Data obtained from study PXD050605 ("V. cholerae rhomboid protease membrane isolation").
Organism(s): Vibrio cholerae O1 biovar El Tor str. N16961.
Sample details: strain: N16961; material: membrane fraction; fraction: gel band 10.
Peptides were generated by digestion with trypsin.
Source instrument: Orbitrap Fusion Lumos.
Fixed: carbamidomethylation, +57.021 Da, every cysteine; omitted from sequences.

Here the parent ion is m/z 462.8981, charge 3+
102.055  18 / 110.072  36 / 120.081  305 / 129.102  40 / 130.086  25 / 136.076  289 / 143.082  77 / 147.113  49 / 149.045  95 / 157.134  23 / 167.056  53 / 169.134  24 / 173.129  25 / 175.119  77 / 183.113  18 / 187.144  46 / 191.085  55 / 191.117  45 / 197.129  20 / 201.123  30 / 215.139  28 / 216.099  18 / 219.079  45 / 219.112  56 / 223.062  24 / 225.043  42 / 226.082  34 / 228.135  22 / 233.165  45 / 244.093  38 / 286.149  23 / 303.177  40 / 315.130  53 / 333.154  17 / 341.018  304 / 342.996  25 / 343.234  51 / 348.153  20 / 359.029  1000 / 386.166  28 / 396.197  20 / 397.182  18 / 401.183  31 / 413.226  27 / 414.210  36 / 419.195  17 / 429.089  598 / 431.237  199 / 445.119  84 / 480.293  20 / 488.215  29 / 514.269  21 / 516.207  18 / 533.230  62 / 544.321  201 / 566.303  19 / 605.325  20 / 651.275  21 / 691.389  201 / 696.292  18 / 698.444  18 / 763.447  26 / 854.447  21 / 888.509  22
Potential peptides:
* FAENAYFIQQR (prob. 99%)
Monoisotopic mass: 1385.6728 Da
Mass error: -0.2 ppm
Cleavages seen: 8 of 10
Source protein: Tryptophanase (tnaA, Q9KN05)
Residues: 231-241
Fragment matches: 102.055 is Imm-E, 120.081 is Imm-F, 136.076 is Imm-Y, 175.119 is y1, 191.117 is a2, 219.112 is b2, 286.149 is y2-NH3, 303.177 is y2, 315.130 is internal AEN, 348.153 is b3, 386.166 is internal AENA, 413.226 is y3-H2O, 414.210 is y3-NH3, 431.237 is y3, 516.207 is b5-NH3, 533.230 is b5, 544.321 is y4, 691.389 is y5, 696.292 is b6, 854.447 is y6
Further peaks fit a co-eluting peptide: SMVTIALNEGTLHHPVK, charge 4, m/z 462.50; its peaks: 147.113 is y1, 219.079 is b2, 343.234 is y3, 419.195 is b4, 480.293 is y4, 888.509 is y8